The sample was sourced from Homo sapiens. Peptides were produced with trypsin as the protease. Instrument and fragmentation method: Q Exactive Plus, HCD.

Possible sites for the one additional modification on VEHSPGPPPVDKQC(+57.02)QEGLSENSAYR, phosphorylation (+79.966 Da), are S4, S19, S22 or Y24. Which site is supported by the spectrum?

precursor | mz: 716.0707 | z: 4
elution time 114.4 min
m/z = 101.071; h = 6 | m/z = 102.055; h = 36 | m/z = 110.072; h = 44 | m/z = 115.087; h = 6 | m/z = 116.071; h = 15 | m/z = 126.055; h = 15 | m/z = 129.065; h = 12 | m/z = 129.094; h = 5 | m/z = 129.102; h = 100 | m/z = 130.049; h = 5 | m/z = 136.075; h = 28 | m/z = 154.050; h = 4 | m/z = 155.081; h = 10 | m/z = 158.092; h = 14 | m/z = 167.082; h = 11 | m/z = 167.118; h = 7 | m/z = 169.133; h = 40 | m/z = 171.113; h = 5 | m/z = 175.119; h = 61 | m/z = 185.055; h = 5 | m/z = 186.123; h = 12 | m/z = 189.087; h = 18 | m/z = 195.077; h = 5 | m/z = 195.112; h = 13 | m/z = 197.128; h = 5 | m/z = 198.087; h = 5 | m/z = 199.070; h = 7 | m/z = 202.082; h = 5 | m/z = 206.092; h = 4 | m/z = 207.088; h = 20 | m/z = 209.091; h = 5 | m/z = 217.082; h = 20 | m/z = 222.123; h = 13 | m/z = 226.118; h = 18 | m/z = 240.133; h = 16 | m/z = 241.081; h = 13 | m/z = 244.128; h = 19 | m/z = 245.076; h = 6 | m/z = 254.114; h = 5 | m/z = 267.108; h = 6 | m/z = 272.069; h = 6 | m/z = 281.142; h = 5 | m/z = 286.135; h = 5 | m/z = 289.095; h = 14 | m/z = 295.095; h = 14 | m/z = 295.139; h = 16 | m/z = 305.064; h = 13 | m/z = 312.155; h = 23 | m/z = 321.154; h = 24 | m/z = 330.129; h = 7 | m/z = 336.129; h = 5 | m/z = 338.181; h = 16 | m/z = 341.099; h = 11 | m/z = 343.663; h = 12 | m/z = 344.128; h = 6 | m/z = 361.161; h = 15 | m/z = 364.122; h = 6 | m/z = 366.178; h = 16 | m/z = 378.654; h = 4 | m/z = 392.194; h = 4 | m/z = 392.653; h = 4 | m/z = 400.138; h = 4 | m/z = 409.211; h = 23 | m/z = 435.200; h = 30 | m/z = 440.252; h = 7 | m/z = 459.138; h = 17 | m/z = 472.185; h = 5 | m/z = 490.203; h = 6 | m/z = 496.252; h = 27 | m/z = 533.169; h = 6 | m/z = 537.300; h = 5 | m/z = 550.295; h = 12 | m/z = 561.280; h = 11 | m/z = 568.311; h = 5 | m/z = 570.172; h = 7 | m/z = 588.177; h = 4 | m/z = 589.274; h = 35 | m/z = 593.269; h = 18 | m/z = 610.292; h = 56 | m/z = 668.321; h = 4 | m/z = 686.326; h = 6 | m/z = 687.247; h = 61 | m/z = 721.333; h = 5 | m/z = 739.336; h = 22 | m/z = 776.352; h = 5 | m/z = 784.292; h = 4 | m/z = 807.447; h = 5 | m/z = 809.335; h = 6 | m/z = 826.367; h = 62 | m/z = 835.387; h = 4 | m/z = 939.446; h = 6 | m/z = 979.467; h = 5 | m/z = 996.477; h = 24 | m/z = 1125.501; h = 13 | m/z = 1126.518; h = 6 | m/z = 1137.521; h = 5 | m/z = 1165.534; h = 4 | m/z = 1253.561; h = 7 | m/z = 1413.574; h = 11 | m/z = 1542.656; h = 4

S4 bears the modification, and the peptide is VEHS(+79.97)PGPPPVDKQC(+57.02)QEGLSENSAYR. S4 accounts for b6 at 687.247, y9 at 996.477 and y10 at 1125.501, which S19 cannot do. y4 at 496.252, y5 at 610.292 and b6 at 687.247 can be matched with the modification on S4, but not with it on S22. It is S4, and not Y24, that fits y5 at 610.292, b6 at 687.247 and y7 at 826.367.

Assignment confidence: high
Identified fragments: immonium Q = 101.071, immonium E = 102.055, immonium H = 110.072, immonium Y = 136.075, int(PG) = 155.081, y1-17 = 158.092, int(PP-28) = 167.118, int(PV-28) = 169.133, int(GL) = 171.113, y1 = 175.119, int(SE-28) = 189.087, int(PP) = 195.112, int(PV) = 197.128, int(SE-18) = 199.070, int(NS) = 202.082, int(SE) = 217.082, int(DK) = 244.128, int(EH) = 267.108, int(QC(+57.02)) = 289.095, b6-98^2 = 295.139, int(HS(+79.97)) = 305.064, int(PVD) = 312.155, y2-17 = 321.154, y2 = 338.181, b7-98^2 = 343.663, b6^2 = 344.128, y6-18^2 = 361.161, b3 = 366.178, y3-17 = 392.194, b7^2 = 392.653, b4-98 = 435.200, int(PVDK) = 440.252, int(HS(+79.97)PG) = 459.138, y4 = 496.252, b4 = 533.169, int(PPVDK) = 537.300, int(PVDKQ) = 568.311, b6-98 = 589.274, y5-17 = 593.269, y5 = 610.292, b7-98 = 686.326, b6 = 687.247, y6-18 = 721.333, y6 = 739.336, b7 = 784.292, y7-17 = 809.335, y7 = 826.367, y14^2 = 835.387, y8 = 939.446, y9 = 996.477, y10 = 1125.501, y11 = 1253.561